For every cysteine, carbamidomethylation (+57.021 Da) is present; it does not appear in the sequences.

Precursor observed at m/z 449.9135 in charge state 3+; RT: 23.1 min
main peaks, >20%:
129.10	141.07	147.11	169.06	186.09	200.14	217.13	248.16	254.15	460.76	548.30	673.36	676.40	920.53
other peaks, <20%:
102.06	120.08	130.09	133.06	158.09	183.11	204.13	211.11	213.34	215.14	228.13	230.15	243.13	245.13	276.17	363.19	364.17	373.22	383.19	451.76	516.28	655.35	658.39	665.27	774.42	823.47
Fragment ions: imm. E 102.06 | imm. F 120.08 | y1-H2O 129.10 | y1-NH3 130.09 | y1 147.11 | a2 158.09 | b2-NH3 169.06 | b2 186.09 | internal NL-CO 200.14 | internal LE-CO 215.14 | internal PF-CO 217.13 | internal NL 228.13 | y2-H2O 230.15 | internal LE 243.13 | internal PF 245.13 | y2 248.16 | internal FK 276.17 | y3 363.19 | internal PFK 373.22 | y8-H2O++ 451.76 | y8++ 460.76 | y9-H2O++ 516.28 | y5 548.30 | y6-H2O 658.39 | internal PFKGKD 673.36 | y6 676.40 | y7 823.47 | y8 920.53
Putative peptide: ANLEPFKGKDTK [firm, 99%]
Monoisotopic mass: 1346.7194 Da
Share of listed intensity explained: 79%
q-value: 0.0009
Organism: Dreissena polymorpha
Order not shown by the fragments: A1-N2, L3-E4, G8-K9

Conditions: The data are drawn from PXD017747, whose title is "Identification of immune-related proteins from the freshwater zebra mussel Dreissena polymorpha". The material is from Dreissena polymorpha. Digestion was done with trypsin. Run on Q Exactive HF.